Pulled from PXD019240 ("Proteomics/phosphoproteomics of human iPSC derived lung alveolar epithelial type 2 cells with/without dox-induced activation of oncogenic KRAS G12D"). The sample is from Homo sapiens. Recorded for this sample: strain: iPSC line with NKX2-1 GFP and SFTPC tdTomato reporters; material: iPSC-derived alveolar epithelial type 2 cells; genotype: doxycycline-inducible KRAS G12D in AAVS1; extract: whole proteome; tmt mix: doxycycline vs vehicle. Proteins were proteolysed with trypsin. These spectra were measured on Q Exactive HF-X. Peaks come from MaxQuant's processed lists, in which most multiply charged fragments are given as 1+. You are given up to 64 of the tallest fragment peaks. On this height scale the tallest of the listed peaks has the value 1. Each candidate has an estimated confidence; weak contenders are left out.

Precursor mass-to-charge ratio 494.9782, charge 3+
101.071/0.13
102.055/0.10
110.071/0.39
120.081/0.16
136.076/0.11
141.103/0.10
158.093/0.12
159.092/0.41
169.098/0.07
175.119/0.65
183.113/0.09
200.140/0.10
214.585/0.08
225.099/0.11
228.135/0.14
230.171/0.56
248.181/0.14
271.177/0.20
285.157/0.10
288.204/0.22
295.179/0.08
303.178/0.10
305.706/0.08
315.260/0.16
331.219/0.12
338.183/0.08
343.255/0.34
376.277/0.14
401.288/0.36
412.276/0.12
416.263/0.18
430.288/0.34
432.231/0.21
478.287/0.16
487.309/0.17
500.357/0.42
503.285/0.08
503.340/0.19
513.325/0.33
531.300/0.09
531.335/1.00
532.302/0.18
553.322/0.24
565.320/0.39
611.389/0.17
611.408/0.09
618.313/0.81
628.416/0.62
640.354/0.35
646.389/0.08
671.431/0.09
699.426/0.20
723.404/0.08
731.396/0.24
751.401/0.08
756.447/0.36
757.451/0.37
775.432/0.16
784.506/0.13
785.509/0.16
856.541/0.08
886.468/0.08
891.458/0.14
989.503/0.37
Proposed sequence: [TMT6plex]-LSTPAGVQVILR (prob. 0.99)
Mods: a TMT 6/10/11-plex tag on the N-terminus
Monoisotopic mass: 1481.9133 Da
Precursor error: -0.3 ppm
Matched intensity: 51%
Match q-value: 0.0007
Species: Homo sapiens
Order not shown by the fragments: P4-A5
Explained peaks: 175.12 (y1+); 288.20 (y2+); 401.29 (y3+); 500.36 (y4+); 628.42 (y5+); 784.51 (y7+); 343.26 (b1+); 430.29 (b2+); 531.34 (b3+); 699.43 (b5+); 756.45 (b6+); 158.09 (y1-NH3+); 271.18 (y2-NH3+); 611.39 (y5-NH3+); 412.28 (b2-H2O+); 513.33 (b3-H2O+); 315.26 (a1+); 503.34 (a3+); 671.43 (a5+); 141.10 (PA-CO internal); 169.10 (PA internal); 200.14 (VQ-CO internal); 228.14 (VQ internal); 285.16 (GVQ internal); 101.07 (Imm-Q); 230.17 (cleaved tag)